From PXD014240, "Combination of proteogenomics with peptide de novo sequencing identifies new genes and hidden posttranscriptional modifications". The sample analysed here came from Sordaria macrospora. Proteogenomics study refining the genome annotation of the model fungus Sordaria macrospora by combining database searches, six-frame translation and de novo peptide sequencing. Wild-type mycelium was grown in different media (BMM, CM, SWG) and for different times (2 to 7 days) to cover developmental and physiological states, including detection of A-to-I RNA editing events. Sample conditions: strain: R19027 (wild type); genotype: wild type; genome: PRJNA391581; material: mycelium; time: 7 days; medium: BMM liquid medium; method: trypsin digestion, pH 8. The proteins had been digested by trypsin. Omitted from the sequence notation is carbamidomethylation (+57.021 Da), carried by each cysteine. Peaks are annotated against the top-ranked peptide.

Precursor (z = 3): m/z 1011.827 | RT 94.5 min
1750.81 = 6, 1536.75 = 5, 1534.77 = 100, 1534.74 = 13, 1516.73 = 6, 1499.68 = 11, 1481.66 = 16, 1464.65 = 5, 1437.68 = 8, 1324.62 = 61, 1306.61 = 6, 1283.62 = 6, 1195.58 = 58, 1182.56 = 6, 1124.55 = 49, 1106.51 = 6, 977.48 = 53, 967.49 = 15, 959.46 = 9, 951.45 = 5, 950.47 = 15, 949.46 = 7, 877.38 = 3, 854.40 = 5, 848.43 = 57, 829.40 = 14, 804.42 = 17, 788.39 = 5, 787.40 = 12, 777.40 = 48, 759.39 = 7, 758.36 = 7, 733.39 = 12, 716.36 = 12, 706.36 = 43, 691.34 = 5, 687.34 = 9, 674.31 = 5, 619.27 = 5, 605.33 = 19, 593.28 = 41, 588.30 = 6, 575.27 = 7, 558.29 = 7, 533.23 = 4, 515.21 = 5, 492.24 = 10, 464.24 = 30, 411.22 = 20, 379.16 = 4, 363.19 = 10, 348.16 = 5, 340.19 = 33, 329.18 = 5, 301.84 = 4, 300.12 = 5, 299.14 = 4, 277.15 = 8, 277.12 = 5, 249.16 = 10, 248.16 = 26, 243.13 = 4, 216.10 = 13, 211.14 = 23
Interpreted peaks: y2+ (248.16) | y3+ (363.19) | y4+ (464.24) | y5+ (593.28) | y6+ (706.36) | y7+ (777.40) | y8+ (848.43) | y9+ (977.48) | y10+ (1124.55) | y11+ (1195.58) | y12+ (1324.62) | y14+ (1534.77) | b2+ (277.15) | b4+ (492.24) | b5+ (605.33) | b6+ (733.39) | b7+ (804.42) | b8+ (967.49) | b10+ (1182.56) | b11+ (1283.62) | b13+ (1499.68) | y5-H2O+ (575.27) | y7-H2O+ (759.39) | y9-H2O+ (959.46) | y12-H2O+ (1306.61) | y20-H2O++ (1106.51) | b5-NH3+ (588.30) | b6-NH3+ (716.36) | b7-NH3+ (787.40) | b8-NH3+ (950.47) | a2+ (249.16) | int(TN) (216.10) | int(IE) (243.13) | int(FE) (277.12) | int(TNI) (329.18) | int(EPI) (340.19) | int(EAF) (348.16) | int(YTN) (379.16) | int(PIEA) (411.22) | int(PIEAF) (558.29) | int(PIEAFE) (687.34)
Suggested sequence: LYTNIQAYSQTSEPIEAFEAAIETDTK
Probability: 0.99
PTMs: none
Calculated mass: 3032.4502 Da
Share of listed intensity explained: 84%
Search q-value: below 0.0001
Stretches of unproven order: L1-Y2, T3-N4, S9-Q10, S12-E13, P14-I15, T26-K27